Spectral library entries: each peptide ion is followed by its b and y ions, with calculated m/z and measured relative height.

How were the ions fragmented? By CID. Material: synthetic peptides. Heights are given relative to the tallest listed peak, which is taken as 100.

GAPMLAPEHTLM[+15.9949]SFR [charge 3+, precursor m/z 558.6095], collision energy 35
470.243 / 30 b5
541.280 / 30 b6
567.274 / 50 y9^2+
602.793 / 100 y10^2+
659.335 / 50 y11^2+
724.855 / 20 y12^2+
773.381 / 50 y13^2+

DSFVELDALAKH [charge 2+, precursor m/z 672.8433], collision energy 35
284.172 / 7 y2
327.682 / 7 y6^2+
350.135 / 18 b3
355.209 / 11 y3
384.224 / 18 y7^2+
449.203 / 15 b4
468.293 / 9 y4
498.280 / 22 y9^2+
539.330 / 29 y5
571.814 / 42 y10^2+
578.246 / 15 b5
595.309 / 5 b11^2+
615.330 / 25 y11^2+
654.357 / 100 y6
691.330 / 9 b6
767.441 / 45 y7
806.357 / 9 b7
877.394 / 15 b8
896.484 / 78 y8
990.478 / 18 b9
995.552 / 29 y9
1061.515 / 22 b10
1142.620 / 4 y10
1189.610 / 2 b11

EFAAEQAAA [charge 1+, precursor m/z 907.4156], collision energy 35
360.188 / 2 y4
419.193 / 3 b4
489.230 / 2 y5
548.235 / 4 b5
560.267 / 2 y6
631.305 / 4 y7
676.294 / 14 b6
747.331 / 54 b7
818.368 / 100 b8

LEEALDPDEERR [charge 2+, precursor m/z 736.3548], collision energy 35
243.134 / 3 b2
331.220 / 6 y2
372.177 / 4 b3
401.196 / 45 y6^2+
443.214 / 8 b4
458.710 / 1 y7^2+
460.263 / 3 y3
550.770 / 8 y9^2+
556.298 / 6 b5
589.305 / 15 y4
615.291 / 12 y10^2+
671.325 / 41 b6
801.385 / 100 y6
883.404 / 3 b8
916.412 / 1 y7
1012.447 / 3 b9
1141.490 / 4 b10
1297.591 / 2 b11

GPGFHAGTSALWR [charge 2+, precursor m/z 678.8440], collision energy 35
212.103 / 2 b3
359.171 / 4 b4
361.198 / 5 y2
363.172 / 2 b8^2+
474.282 / 6 y3
496.230 / 37 b5
498.749 / 1 b11^2+
499.762 / 58 y9^2+
545.319 / 6 y4
567.267 / 37 b6
573.296 / 22 y10^2+
601.807 / 23 y11^2+
624.289 / 6 b7
632.352 / 12 y5
650.333 / 9 y12^2+
725.337 / 6 b8
733.399 / 10 y6
790.421 / 100 y7
812.369 / 4 b9
861.458 / 96 y8
883.406 / 4 b10
996.490 / 10 b11
998.517 / 50 y9
1145.585 / 5 y10
1182.569 / 7 b12
1202.607 / 6 y11

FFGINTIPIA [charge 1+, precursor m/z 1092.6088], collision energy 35
352.166 / 1 b3
465.250 / 4 b4
579.293 / 7 b5
628.366 / 7 y6
680.340 / 11 b6
793.424 / 100 b7
890.477 / 1 b8
1003.561 / 11 b9